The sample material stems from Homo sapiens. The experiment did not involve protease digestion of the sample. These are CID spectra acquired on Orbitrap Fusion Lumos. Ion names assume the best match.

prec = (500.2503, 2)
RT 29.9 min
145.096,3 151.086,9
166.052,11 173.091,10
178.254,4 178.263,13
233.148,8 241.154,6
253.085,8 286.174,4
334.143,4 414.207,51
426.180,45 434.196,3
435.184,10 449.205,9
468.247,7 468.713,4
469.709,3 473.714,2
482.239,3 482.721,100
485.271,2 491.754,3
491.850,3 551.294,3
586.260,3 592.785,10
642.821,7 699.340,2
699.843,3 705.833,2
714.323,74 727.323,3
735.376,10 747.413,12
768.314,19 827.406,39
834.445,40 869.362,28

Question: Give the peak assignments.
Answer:
y1 +M[Oxidation] 166.052
y2 +S 253.085
y4 +PV 449.205
y5 +H 586.260
y7 +GA 714.323
y8 +I 827.406
y8 2+ 414.207
b2 +TA 173.091
b3 +I 286.174
b6 +GAH 551.294
b8 +PV 747.413
b9 +S 834.445
y3-H2O 334.143
a2 145.096
precursor-CH4SO 2+ 468.247

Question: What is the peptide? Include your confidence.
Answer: TAIGAHPVSM[Oxidation] (prob. 99%)

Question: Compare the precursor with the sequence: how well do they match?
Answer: The computed m/z is 500.2500; the error is therefore +0.5 ppm.

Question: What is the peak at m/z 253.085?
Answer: At m/z 253.085 the ion is y2, which denotes the last 2 residues (SM), charge 1+.